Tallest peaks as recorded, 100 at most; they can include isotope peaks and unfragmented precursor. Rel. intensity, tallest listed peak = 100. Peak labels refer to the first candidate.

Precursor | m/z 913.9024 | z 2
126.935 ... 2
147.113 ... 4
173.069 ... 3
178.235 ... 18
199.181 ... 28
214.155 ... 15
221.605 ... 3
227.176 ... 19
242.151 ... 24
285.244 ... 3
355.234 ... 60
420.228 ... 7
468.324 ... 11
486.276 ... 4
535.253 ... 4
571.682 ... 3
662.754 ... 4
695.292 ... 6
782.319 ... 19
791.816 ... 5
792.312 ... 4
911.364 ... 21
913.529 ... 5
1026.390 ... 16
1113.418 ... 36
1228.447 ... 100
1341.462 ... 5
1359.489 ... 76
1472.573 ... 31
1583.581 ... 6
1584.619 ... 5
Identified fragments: 147.113: y1 | 199.181: a2 | 214.155: IQ-28 internal | 227.176: b2 | 242.151: IQ internal | 355.234: b3 | 420.228: y3 | 468.324: b4 | 486.276: IQLM internal | 535.253: y4 | 695.292: y5 | 782.319: y6 | 791.816: y13-18(2+) | 792.312: y13-18(2+) isotope | 911.364: y7 | 1026.390: y8 | 1113.418: y9 | 1228.447: y10 | 1359.489: y11 | 1472.573: y12
Peptide call: LIQLMN(deam)SDESC(cam)DC(cam)IK, probability 99%
Mods: deamidation on N6, carbamidomethylation on C11 and carbamidomethylation on C13 | Theoretical neutral mass: 1825.7896 Da | Precursor mass error: +0.3 ppm | Explained intensity: 89% | Protein match: Eukaryotic translation initiation factor 4 gamma 3 isoform X1 (LOC113495640, A0A7E5VPR5) | Position in protein: 1665-1679 | Taxon: Trichoplusia ni | Order not fixed by the main ion series: C13-I14

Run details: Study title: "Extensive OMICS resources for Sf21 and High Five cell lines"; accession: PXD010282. Species in the dataset: Spodoptera frugiperda and Trichoplusia ni. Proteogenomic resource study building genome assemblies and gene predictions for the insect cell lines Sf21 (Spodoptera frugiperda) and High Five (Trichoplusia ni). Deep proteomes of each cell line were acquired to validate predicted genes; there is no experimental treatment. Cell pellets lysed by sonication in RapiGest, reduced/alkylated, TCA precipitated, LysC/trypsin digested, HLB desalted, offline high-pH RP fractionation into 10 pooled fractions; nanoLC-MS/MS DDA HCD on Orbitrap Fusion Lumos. Sample conditions: strain: High Five; material: cells; extract: tryptic peptides, high pH reversed-phase prefractionated; method: MaxQuant Andromeda peak list, HCD FTMS. The digestion used trypsin. Fragment m/z values are singly charged equivalents where a charge could be assigned, and as recorded otherwise.